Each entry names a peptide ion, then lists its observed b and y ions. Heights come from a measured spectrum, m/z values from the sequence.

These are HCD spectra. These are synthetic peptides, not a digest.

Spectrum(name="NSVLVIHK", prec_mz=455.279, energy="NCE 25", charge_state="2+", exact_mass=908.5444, mass=np.array([147.113, 202.082, 284.172, 301.151, 305.208, 354.742, 397.256, 398.258, 414.235, 496.324, 513.303, 609.408, 708.477, 763.446, 795.509]), RelativeIntensity=np.array([9, 37, 19, 34, 3, 9, 16, 23, 8, 29, 4, 100, 59, 4, 13]), annotation=["y1", "b2", "y2", "b3", "y5 2+", "y6 2+", "y3", "y7 2+", "b4", "y4", "b5", "y5", "y6", "b7", "y7"])

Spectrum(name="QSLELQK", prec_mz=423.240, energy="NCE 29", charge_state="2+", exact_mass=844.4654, mass=np.array([147.113, 216.098, 275.171, 315.695, 329.182, 388.255, 458.225, 517.298, 630.382, 699.367, 717.414]), RelativeIntensity=np.array([71, 10, 40, 9, 2, 85, 5, 100, 47, 9, 38]), annotation=["y1", "b2", "y2", "y5 2+", "b3", "y3", "b4", "y4", "y5", "b6", "y6"])

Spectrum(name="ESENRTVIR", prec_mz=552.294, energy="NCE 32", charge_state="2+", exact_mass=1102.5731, mass=np.array([175.119, 288.203, 379.735, 387.271, 444.257, 487.773, 816.385, 929.469]), RelativeIntensity=np.array([95, 12, 100, 12, 14, 82, 25, 61]), annotation=["y1", "y2", "y6 2+", "y3", "y7 2+", "y8 2+", "b7", "b8"])

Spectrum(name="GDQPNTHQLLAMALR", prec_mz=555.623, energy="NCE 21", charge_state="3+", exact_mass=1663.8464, mass=np.array([173.056, 281.163, 301.114, 337.705, 359.240, 490.281, 496.233, 526.805, 552.775, 561.318, 577.329, 588.294, 634.351, 674.402, 682.877, 745.875, 746.906, 787.486, 991.459]), RelativeIntensity=np.array([7, 1, 9, 1, 3, 9, 6, 1, 9, 20, 2, 4, 3, 12, 100, 3, 5, 1, 3]), annotation=["b2", "y5 2+", "b3", "y6 2+", "y3", "y4", "b9 2+", "y9 2+", "b10 2+", "y5", "y10 2+", "b11 2+", "y11 2+", "y6", "y12 2+", "b14 2+", "y13 2+", "y7", "b9"])

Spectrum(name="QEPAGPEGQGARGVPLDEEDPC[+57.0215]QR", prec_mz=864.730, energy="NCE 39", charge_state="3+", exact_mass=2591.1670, mass=np.array([175.119, 258.108, 303.178, 355.161, 463.208, 560.261, 675.288, 804.331, 849.897, 933.373, 942.437, 1048.400, 1055.484, 1083.995, 1119.514, 1168.040, 1235.576, 1258.537]), RelativeIntensity=np.array([8, 3, 3, 2, 2, 100, 2, 2, 1, 6, 3, 3, 1, 3, 2, 2, 2, 5]), annotation=["y1", "b2", "y2", "b3", "y3", "y4", "y5", "y6", "y15 2+", "y7", "y17 2+", "y8", "y19 2+", "y20 2+", "y21 2+", "y22 2+", "b13", "y10"])

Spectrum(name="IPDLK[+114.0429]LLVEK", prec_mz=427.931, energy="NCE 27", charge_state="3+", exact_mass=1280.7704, mass=np.array([147.113, 211.144, 244.658, 276.155, 301.200, 326.171, 341.200, 375.224, 397.742, 422.269, 439.255, 454.284, 478.811, 488.308, 536.324, 584.850, 601.392, 681.393, 794.477, 843.530, 907.561, 956.614, 1071.641]), RelativeIntensity=np.array([19, 4, 4, 27, 1, 9, 10, 45, 6, 3, 5, 2, 2, 36, 2, 100, 25, 14, 15, 4, 2, 3, 4]), annotation=["y1", "b2", "y4 2+", "y2", "y5 2+", "b3", "b5 2+", "y3", "b6 2+", "y6 2+", "b4", "b7 2+", "y7 2+", "y4", "y8 2+", "y9 2+", "y5", "b5", "b6", "y6", "b7", "y7", "y8"])

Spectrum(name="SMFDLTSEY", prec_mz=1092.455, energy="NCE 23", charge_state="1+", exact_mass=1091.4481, mass=np.array([219.080, 311.124, 366.148, 398.156, 481.175, 499.203, 594.259, 612.288, 695.307, 727.314, 782.339, 874.383, 911.382]), RelativeIntensity=np.array([8, 5, 5, 6, 47, 26, 75, 20, 100, 10, 29, 15, 71]), annotation=["b2", "y2", "b3", "y3", "b4", "y4", "b5", "y5", "b6", "y6", "b7", "y7", "b8"])

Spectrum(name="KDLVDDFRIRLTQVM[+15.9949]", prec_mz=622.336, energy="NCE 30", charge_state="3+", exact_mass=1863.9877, mass=np.array([166.053, 244.129, 265.122, 357.213, 456.282, 571.309, 590.337, 647.850, 686.336, 705.364, 736.915, 754.898, 800.944, 811.440, 850.478, 868.954]), RelativeIntensity=np.array([14, 5, 3, 4, 2, 3, 100, 12, 26, 10, 2, 15, 3, 36, 6, 77]), annotation=["y1", "b2", "y2", "b3", "b4", "b5", "y9 2+", "y10 2+", "b6", "y11 2+", "b12 2+", "y12 2+", "b13 2+", "y13 2+", "b14 2+", "y14 2+"])

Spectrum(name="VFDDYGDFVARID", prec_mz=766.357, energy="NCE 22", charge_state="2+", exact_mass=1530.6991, mass=np.array([247.144, 362.171, 403.230, 474.267, 477.198, 528.261, 573.336, 640.261, 643.288, 697.283, 699.838, 716.823, 720.404, 812.310, 835.431, 892.452, 959.378, 1055.516, 1058.447, 1129.484, 1170.543, 1285.585, 1432.638]), RelativeIntensity=np.array([60, 28, 39, 71, 35, 2, 35, 31, 77, 10, 37, 33, 29, 17, 21, 100, 15, 34, 17, 8, 23, 87, 6]), annotation=["b2", "b3", "y3", "y4", "b4", "y9 2+", "y5", "b5", "y11 2+", "b6", "b12 2+", "y12 2+", "y6", "b7", "y7", "y8", "b8", "y9", "b9", "b10", "y10", "b11", "y12"])